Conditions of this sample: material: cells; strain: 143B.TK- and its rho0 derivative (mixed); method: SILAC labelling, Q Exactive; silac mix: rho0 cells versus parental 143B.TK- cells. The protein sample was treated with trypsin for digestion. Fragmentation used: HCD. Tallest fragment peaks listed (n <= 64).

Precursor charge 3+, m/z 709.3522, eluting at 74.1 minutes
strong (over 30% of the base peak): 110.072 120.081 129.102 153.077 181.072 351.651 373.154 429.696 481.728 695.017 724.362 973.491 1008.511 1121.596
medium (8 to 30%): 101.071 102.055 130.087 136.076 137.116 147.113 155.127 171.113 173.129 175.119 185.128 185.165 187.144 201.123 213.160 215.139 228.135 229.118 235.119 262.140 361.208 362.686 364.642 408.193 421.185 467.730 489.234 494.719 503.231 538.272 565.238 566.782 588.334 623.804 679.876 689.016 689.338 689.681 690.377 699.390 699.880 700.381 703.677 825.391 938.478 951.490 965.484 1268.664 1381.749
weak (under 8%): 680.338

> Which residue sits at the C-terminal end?
K (lysine).

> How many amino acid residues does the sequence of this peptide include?
18 residues in total.

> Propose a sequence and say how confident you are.
- [Carbamyl]-HPDSHQLFIGNLPHEVDK - confident, 99%

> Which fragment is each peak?
ion	m/z
y1 +K	147.113
y2 +D	262.140
y3 +V	361.208
y6 +PHE	724.362
y6^2	362.686
y8 +NL	951.490
y9 +G	1008.511
y10 +I	1121.596
y11 +F	1268.664
y12 +L	1381.749
y17^2	973.491
b1 +[Carbamyl]-H	181.072
b6^2	373.154
b7^2 +L	429.696
b8^2 +F	503.231
y1-H2O	129.102
y1-NH3	130.087
b6-NH3^2	364.642
b7-NH3^2	421.185
b8-NH3^2	494.719
a1	153.077
precursor-NH3^3	703.677
internal-IG	171.113
internal-EV-CO	201.123
internal-NL	228.135
internal-EV	229.118
internal-PH	235.119
internal-PDSHQ	565.238
immonium Q	101.071
immonium E	102.055
immonium H	110.072
immonium F	120.081

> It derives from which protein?
Ras GTPase-activating protein-binding protein 1 (G3BP1, Q13283), residues 336 to 353.

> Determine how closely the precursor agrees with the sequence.
By calculation the m/z is 709.3520, which means an error of +0.3 ppm.

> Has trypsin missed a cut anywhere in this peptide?
Count: 0.

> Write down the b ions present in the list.
b1, b6, b7 and b8.